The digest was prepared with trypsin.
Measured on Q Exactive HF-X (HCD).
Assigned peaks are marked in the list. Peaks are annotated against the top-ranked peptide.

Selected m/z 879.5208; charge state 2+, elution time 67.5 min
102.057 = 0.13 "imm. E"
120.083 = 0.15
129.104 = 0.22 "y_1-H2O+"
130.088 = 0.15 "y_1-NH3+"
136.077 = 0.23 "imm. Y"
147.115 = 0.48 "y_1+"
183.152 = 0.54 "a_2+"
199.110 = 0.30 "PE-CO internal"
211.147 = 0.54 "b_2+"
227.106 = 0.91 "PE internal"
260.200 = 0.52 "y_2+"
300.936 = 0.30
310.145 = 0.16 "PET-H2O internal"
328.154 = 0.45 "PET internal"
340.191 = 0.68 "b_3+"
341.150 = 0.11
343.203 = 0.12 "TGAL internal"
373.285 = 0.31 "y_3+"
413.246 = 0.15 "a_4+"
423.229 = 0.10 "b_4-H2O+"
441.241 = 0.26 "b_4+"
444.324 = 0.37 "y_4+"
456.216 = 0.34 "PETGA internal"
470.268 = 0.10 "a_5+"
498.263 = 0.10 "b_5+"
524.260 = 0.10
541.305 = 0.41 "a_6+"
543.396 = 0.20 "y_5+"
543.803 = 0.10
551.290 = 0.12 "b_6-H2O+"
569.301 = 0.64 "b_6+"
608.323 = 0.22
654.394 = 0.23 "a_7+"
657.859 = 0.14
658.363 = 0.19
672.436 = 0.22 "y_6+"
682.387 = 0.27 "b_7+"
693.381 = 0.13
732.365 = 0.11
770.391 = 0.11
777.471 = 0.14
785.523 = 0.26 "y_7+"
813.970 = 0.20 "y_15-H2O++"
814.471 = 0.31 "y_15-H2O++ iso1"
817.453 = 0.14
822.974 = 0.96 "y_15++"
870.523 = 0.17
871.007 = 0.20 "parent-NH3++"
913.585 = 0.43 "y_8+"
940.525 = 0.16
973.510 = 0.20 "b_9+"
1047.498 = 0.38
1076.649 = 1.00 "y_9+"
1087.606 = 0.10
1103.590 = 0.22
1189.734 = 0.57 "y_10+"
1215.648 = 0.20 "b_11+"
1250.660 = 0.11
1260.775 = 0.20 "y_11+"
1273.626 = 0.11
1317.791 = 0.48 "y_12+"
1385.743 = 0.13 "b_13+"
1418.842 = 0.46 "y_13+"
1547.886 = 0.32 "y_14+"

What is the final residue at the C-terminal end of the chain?
The residue is lysine (K).

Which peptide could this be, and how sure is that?
  LPETGALYQLEVALLK | very strong